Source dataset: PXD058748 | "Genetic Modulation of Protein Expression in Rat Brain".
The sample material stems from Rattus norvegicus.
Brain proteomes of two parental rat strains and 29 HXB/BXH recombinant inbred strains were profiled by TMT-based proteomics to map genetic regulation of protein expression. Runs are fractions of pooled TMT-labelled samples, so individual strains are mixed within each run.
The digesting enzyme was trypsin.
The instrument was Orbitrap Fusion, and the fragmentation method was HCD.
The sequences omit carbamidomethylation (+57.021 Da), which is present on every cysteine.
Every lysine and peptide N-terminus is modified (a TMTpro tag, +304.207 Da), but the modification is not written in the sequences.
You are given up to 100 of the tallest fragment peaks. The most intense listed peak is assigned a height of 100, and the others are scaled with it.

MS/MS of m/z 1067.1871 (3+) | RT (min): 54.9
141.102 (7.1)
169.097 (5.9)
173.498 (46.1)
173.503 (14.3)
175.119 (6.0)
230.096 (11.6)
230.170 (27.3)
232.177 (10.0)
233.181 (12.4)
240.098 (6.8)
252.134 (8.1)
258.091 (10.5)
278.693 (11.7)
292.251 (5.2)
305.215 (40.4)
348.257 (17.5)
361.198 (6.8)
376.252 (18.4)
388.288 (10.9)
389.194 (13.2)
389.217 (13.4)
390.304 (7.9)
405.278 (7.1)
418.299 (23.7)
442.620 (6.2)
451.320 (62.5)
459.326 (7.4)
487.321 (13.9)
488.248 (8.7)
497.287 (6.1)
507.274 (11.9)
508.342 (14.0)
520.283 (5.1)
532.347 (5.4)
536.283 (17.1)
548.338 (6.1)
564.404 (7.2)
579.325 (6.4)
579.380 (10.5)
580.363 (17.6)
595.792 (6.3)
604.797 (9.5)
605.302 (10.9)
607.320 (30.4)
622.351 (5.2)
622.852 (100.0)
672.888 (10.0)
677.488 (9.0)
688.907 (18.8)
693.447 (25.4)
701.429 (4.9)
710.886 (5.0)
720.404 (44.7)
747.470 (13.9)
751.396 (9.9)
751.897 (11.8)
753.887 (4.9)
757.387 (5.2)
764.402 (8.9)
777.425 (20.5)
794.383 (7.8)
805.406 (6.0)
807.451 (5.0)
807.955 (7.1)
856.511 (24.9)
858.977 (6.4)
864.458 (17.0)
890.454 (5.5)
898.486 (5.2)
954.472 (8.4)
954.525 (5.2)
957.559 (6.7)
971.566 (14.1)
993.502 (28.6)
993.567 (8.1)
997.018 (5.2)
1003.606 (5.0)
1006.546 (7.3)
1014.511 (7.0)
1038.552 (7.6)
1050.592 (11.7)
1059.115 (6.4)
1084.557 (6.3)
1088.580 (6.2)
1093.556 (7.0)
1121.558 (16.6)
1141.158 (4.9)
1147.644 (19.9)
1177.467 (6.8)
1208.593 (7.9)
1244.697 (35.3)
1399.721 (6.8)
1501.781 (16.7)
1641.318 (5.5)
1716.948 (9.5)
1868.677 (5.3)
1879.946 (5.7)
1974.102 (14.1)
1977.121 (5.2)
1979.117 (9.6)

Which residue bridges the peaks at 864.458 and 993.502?
The spacing comes out at 129.044. That corresponds to glutamate (E), residue mass 129.043.

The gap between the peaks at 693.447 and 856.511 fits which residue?
The residue matching the gap of 163.064 is tyrosine (Y), residue mass 163.063.

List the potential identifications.
  ACALGSEQSGSSCVPCPPGHYIEK: 99%

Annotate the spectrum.
230.096: int. PC-CO, 252.134: int. PPG, 258.091: int. PC, 305.215: cleaved tag, 348.257: a1, 376.252: b1, 389.194: int. PPGH, 451.320: y1, 497.287: y5++, 536.283: b2, 579.325: a3, 580.363: y2, 607.320: b3, 622.852: y8++, 693.447: y3, 720.404: b4, 751.396: y10++, 751.897: y10++ isotope, 777.425: b5, 856.511: y4, 864.458: b6, 993.502: b7, 993.567: y5, 1050.592: y6, 1121.558: b8, 1147.644: y7, 1208.593: b9, 1244.697: y8, 1501.781: y10

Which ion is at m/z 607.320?
Ion b3 is the peak at m/z 607.320: the first 3 residues (ACA), charge 1+.

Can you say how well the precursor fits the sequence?
The m/z should be 1067.1871 in theory, so the error is 0.0 ppm.

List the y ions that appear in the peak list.
y1, y2, y3, y4, y5, y6, y7, y8 and y10.